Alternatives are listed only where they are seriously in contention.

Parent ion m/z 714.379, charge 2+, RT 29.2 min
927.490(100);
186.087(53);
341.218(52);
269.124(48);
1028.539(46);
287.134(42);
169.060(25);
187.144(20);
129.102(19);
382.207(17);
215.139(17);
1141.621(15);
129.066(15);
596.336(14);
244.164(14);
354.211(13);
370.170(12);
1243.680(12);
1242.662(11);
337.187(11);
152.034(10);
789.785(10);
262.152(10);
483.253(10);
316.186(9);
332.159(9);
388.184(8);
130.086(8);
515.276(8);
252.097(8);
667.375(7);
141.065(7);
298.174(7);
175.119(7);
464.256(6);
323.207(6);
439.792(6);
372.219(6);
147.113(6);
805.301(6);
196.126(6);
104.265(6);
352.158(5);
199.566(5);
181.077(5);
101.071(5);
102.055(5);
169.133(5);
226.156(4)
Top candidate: GQTITPYAGPTPPK, probability 99%
PTMs: none
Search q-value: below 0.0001
Source protein: Uncharacterized protein LOC103506676 (LOC103506676, A0A1S3CWL5)
Residues: 442-455
Species: Diaphorina citri
Neutral mass: 1426.743 Da
Order not shown by the fragments: G1-Q2, P6-Y7, G9-T11
What each peak is: imm. Q at 101.071, AG internal at 129.066, y1-H2O at 129.102, y1-NH3 at 130.086, y1 at 147.113, b2-NH3 at 169.060, b2 at 186.087, TI-CO internal at 187.144, TI internal at 215.139, y2-H2O at 226.156, y2 at 244.164, b3-H2O at 269.124, b3 at 287.134, TIT-H2O internal at 298.174, TIT internal at 316.186, y3-H2O at 323.207, PYA internal at 332.159, y3 at 341.218, b4-H2O at 382.207, b5-H2O at 483.253, y6 at 596.336, y7 at 667.375, y9 at 927.490, y10 at 1028.539, y11 at 1141.621, y12 at 1242.662

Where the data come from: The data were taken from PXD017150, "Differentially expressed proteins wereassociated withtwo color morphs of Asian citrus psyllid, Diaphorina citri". The material is from Diaphorina citri. The protease used was trypsin. Run on Q Exactive.